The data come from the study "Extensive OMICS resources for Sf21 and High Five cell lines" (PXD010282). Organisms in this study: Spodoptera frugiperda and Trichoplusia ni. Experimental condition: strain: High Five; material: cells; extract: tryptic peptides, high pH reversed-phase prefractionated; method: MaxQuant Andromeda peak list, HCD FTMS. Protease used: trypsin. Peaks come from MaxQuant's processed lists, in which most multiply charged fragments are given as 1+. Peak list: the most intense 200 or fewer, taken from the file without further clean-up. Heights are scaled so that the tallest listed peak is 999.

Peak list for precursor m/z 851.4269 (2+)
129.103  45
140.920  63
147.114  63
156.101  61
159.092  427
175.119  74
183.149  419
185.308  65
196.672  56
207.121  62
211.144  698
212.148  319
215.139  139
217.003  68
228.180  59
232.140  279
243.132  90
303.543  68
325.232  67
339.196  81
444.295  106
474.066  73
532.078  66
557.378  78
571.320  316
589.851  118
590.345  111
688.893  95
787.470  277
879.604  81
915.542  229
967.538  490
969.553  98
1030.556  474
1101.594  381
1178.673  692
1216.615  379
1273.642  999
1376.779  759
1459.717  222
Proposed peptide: LEWGN(deam)ADQTEILVGR
Estimated confidence: 99%
Molecular formula: C74H116N20O26; Precursor mass error: +1.3 ppm; Bond coverage: 10 of 14; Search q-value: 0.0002; Protein: WD repeat-containing protein 74-like (LOC113507915, A0A7E5X0H2); Location: 55-69; Species: Trichoplusia ni; Order taken from the database: L1-E2, D7-Q8, T9-E10, L12-V13
What each peak is: 159.09 imm W | 175.12 y1 | 215.14 a2 | 232.14 y2 | 243.13 b2 | 444.30 y4 | 557.38 y5 | 787.47 y7 | 1030.56 y9 | 1101.59 y10 | 1216.62 y11 | 1273.64 y12 | 1459.72 y13